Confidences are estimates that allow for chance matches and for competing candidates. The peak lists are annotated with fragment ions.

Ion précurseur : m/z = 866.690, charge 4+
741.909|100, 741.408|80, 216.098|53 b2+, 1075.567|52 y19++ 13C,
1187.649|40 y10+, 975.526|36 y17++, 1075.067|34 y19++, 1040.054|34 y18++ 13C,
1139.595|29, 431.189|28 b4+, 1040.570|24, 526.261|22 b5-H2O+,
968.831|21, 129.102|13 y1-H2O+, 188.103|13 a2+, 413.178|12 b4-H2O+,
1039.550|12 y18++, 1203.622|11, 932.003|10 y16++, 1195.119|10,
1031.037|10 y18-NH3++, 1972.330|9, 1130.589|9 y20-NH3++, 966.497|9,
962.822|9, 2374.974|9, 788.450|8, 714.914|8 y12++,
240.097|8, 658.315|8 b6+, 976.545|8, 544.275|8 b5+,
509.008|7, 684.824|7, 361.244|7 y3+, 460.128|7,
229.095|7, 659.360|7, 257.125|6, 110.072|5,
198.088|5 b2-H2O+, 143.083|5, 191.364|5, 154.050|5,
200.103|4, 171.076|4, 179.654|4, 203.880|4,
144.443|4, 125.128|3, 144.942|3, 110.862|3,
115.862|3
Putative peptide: NTNTINNGTQQQAQSMTTTIKPGDDWKKTLK picked at isotope +1 (confidence 0.65); NTNTINNGTQQQ(+0.98)AQSMTTTIKPGDDWKKTLK (confidence 0.15)
Either deamidation, or the instrument picked a heavier isotope.
Taxon: Homo sapiens
Precursor neutral mass: 3462.731 Da (M+1 peak)

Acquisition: In terms of species, the sample is from Homo sapiens. Protein digestion was performed with trypsin. Fragmentation mode: HCD.